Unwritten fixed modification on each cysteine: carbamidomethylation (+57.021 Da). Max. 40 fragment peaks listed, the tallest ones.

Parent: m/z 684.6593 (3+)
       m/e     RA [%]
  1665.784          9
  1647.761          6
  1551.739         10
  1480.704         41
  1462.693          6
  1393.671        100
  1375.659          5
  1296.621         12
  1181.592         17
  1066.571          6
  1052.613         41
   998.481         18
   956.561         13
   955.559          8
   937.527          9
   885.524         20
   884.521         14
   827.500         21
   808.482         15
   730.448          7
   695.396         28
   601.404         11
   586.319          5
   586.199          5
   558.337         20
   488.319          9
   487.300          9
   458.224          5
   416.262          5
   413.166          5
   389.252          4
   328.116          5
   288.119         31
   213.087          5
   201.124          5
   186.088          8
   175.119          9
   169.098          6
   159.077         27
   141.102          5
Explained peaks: {"159.077": "b2", "175.119": "y1", "186.088": "internal NA", "213.087": "internal PD", "288.119": "b3", "328.116": "internal PDD", "416.262": "y3", "487.300": "y4", "558.337": "y5", "586.199": "internal PDDEE", "695.396": "y6", "808.482": "y7", "937.527": "y8", "1066.571": "y9", "1181.592": "y10", "1296.621": "y11", "1375.659": "y12-H2O", "1393.671": "y12", "1462.693": "y13-H2O", "1480.704": "y13", "1551.739": "y14", "1665.784": "y15"}
What it could be:
#1 SAEVNASPDDEELHAALQR: confident, 99%
Mods: none; Elemental formula: C84H134N26O34; Calculated monoisotopic mass: 2050.9556 Da; Mass error: +0.2 ppm; Protein match: GNAT family N-acetyltransferase (SRIMR7_22865, A0ABY3Z4W9); Protein's organism: Streptomyces rimosus; Precursor neutral mass: 2050.956 Da

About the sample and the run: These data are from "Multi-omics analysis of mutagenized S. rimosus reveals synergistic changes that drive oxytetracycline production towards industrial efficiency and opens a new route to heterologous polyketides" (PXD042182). organism=Streptomyces rimosus subsp. rimosus. Sample details: material: cells. Digestion protease: trypsin. Recorded on Q Exactive HF. Multiply charged fragments may be listed at their singly charged m/z, since the data were charge-deconvoluted.